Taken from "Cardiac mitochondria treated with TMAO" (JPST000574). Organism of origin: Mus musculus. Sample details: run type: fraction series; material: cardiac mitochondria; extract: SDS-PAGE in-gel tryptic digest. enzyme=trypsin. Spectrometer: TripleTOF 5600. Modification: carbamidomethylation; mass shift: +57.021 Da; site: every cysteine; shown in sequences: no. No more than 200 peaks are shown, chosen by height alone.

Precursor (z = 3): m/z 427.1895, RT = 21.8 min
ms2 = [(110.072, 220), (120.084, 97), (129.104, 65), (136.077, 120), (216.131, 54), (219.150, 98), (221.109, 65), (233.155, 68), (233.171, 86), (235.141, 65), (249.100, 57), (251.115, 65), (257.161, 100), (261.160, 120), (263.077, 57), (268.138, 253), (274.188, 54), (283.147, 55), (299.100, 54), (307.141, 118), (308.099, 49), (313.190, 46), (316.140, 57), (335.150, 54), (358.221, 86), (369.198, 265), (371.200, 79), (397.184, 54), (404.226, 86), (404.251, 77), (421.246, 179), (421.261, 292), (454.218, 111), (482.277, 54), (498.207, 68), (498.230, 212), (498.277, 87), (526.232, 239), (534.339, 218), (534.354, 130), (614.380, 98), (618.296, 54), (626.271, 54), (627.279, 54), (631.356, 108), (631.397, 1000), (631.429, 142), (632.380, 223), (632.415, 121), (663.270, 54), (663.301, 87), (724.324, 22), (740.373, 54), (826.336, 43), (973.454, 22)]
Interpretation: (-17.03)-QREEHYFCK
P(correct): 0.98
Formula: C56H78N16O17S; Monoisotopic mass: 1278.5452 Da; Precursor mass error: +1.2 ppm; Intensity explained: 24%; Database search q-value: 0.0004; Neutral mass: 1278.547 Da
Fragment assignments:
110.07 H immonium
136.08 Y immonium
251.12 b2-NH3
268.14 b2
307.14 y2
397.18 b3
454.22 y3
498.21 y7-NH3²⁺
498.23 a4
526.23 b4
663.27 b5
826.34 b6